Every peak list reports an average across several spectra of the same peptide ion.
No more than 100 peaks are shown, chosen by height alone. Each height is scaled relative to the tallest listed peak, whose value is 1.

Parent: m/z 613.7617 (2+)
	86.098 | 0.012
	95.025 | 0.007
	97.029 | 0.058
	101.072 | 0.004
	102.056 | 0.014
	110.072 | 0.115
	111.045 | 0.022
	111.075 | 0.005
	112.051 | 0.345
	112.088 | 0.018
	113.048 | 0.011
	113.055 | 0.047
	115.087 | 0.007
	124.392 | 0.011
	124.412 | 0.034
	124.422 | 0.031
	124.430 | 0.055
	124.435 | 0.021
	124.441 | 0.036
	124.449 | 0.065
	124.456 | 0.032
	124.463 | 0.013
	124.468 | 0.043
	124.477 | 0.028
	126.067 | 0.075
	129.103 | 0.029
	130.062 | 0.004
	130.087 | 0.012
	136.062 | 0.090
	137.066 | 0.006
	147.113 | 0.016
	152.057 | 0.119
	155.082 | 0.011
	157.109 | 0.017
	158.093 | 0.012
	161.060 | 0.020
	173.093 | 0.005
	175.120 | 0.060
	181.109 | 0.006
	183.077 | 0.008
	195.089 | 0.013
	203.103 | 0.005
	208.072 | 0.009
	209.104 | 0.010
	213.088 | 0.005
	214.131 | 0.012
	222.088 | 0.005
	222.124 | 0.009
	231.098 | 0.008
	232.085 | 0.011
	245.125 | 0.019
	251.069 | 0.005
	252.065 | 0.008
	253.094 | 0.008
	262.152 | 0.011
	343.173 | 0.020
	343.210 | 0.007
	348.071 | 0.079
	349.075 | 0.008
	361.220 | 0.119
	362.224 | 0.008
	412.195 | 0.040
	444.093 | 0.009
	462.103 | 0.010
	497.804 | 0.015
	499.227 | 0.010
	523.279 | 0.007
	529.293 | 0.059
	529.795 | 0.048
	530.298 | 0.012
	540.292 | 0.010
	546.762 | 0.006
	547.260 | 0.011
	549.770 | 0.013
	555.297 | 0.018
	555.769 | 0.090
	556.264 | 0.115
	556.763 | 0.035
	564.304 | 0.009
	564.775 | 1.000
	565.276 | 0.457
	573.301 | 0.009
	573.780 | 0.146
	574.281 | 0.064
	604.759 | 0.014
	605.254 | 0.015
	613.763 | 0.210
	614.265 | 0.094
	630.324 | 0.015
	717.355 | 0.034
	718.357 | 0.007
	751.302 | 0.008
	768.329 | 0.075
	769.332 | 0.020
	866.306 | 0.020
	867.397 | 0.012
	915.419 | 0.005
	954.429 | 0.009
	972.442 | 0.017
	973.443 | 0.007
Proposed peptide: RGES(+79.97)SGPDVSR
Estimated confidence: 0.95
Not ruled out: none found
Species: Escherichia coli
Order not shown by the fragments: R1-G2, P7-D8
Labelled peaks: y1 at 175.120, y2 at 262.152, y3 at 361.220, y5 at 573.301, y6 at 630.324, y7 at 717.355, b2 at 214.131, b3 at 343.173, b8 at 866.306, y1-H2O at 157.109, y1-NH3 at 158.093, y2-NH3 at 245.125, y3-H2O at 343.210, y9-H3PO4 at 915.419, y10-H3PO4 at 972.442, b4-H3PO4 at 412.195, b5-H3PO4 at 499.227, b8-H3PO4 at 768.329, b9-H3PO4 at 867.397, b10-H3PO4 at 954.429, p-H3PO4²⁺ at 564.775, p-H2O²⁺ at 604.759, p-NH3²⁺ at 605.254, p²⁺ at 613.763, int(GP) at 155.082, int(PD) at 213.088, E immonium at 102.056, R-NH3 immonium at 112.088, y3 13C at 362.224, p-H3PO4²⁺ 13C at 565.276, p²⁺ 13C at 614.265, y7 13C at 718.357, b8-H3PO4 13C at 769.332, y10-H3PO4 13C at 973.443

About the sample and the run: Origin (species): Escherichia coli. The method of fragmentation was HCD.